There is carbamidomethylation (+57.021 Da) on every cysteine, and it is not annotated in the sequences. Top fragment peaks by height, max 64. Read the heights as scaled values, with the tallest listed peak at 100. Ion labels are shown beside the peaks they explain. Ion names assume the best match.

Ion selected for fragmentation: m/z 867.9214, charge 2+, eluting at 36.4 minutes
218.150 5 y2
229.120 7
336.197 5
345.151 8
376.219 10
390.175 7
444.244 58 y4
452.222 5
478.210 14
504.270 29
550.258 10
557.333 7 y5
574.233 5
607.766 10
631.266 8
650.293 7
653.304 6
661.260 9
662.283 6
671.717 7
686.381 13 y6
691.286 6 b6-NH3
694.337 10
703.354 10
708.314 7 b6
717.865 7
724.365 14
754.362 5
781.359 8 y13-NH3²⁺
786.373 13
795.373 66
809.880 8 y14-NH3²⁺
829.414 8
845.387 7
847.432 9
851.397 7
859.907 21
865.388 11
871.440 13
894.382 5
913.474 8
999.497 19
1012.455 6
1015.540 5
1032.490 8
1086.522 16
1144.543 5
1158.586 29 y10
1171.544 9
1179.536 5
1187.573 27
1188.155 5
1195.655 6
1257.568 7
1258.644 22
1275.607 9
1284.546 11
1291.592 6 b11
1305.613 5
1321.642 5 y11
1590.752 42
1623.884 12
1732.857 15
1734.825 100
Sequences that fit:
1. VGEQYMNNIELPEAK (near certain)
PTMs: none | Formula: C75H119N19O26S | Precursor error: -0.7 ppm | Share of listed intensity explained: 18% | Bonds covered: 7 of 14 | Protein match: Iron complex outermembrane recepter protein (SAMN05444388_101342, A0A1M5GBK5) | Taxon: Flavobacterium johnsoniae | Observed mass: 1733.828 Da | Peptide ends: one end was not made by the enzyme | Order not shown by the fragments: V1-Q4, N7-I9, P12-E13, A14-K15

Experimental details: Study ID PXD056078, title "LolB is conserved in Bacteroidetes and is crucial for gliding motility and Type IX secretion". Source organism: Flavobacterium johnsoniae. The proteins were cleaved with trypsin. Acquisition instrument: timsTOF Pro.